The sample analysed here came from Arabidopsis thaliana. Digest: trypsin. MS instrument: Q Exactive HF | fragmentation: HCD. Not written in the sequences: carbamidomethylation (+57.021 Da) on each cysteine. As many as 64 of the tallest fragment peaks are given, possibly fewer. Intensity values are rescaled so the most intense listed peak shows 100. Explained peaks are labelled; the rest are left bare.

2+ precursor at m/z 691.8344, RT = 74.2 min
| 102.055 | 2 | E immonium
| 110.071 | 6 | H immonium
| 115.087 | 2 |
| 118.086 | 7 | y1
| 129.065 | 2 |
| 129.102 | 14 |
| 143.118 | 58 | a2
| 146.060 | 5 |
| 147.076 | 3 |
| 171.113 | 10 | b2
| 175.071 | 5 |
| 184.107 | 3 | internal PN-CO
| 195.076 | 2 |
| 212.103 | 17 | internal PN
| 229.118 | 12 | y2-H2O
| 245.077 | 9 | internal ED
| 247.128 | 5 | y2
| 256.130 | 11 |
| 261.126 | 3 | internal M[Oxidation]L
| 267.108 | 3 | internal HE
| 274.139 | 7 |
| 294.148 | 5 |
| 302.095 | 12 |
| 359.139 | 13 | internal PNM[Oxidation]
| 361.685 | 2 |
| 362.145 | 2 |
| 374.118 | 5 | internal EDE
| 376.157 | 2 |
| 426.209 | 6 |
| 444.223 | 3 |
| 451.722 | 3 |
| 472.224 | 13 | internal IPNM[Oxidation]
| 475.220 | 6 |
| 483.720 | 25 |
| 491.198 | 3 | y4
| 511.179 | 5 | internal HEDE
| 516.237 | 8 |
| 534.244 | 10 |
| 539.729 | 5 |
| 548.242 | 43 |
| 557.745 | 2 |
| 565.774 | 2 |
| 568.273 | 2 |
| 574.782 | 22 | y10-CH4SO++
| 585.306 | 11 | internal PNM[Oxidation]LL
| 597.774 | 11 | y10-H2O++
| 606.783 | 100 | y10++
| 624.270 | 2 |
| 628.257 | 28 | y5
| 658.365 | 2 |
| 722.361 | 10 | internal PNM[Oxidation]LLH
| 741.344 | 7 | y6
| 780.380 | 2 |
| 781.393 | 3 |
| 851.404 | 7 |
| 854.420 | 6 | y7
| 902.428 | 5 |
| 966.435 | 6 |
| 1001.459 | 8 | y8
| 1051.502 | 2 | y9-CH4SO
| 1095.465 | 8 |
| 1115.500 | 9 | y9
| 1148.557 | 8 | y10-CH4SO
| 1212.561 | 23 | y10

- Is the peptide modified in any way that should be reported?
  Yes (oxidation on M5).

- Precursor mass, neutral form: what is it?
  1381.654 Da, which is the difference m/z − 1.00728 multiplied by 2.

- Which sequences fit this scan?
  GIPNM[Oxidation]LLHEDEV
Match probability: 99%

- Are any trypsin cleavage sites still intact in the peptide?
  None were missed.

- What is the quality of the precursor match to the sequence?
  The calculated value is m/z 691.8347, and the resulting error is -0.4 ppm.